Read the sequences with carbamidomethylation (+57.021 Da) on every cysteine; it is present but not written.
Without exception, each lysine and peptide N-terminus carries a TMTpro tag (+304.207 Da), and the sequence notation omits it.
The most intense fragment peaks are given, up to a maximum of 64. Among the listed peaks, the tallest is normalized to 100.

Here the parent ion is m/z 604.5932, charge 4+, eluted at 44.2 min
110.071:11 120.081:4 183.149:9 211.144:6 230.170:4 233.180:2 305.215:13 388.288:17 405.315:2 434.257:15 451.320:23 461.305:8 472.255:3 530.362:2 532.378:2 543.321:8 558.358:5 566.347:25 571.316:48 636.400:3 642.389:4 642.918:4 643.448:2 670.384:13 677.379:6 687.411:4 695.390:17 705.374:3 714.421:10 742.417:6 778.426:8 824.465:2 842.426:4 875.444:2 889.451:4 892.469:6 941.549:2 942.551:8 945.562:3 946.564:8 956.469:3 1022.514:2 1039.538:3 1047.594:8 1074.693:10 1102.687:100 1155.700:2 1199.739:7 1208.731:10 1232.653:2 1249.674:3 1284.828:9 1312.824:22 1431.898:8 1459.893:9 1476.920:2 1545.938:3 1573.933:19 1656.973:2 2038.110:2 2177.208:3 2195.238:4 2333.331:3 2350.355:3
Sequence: EHVKPLFNM[Oxidation]EDK 99%
Mods: oxidation on M9
Elemental formula: C90[13C]21H178N20[15N]6O30S
Explained intensity: 76%
Cleavages seen: 11 of 11
Taxon: Rattus norvegicus
Annotation: b4 = 1102.687, b2 = 571.316, y2 = 566.347, y1 = 451.320, b6 = 1312.824, b8 = 1573.933, y3 = 695.390, b1 = 434.257, tag ion = 305.215, b3 = 670.384, imm(H) = 110.071, a4 = 1074.693, int. PL-CO = 183.149, a6 = 1284.828, b7 = 1459.893, a2 = 543.321, y4-CH4SO = 778.426, a7 = 1431.898, b5 = 1199.739, y3-H2O = 677.379, int. PL = 211.144, y5-CH4SO = 892.469, a3 = 642.389, y4 = 842.426, imm(F) = 120.081, y5 = 956.469, y6-CH4SO = 1039.538, int. PLFN = 472.255, y8-CH4SO = 1249.674, a8 = 1545.938, int. VK = 532.378, b9-CH4SO = 1656.973, int. KPL = 643.448, int. KP = 530.362

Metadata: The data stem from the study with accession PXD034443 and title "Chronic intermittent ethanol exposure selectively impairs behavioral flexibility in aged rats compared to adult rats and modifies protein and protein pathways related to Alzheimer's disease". This sample is of Rattus norvegicus origin. Experimental condition: material: hippocampus; time: aged (70 weeks old at start); tmt mix: ethanol gavage and water gavage rats; fraction: 6. Protein cleavage by trypsin. The instrument was Q Exactive HF.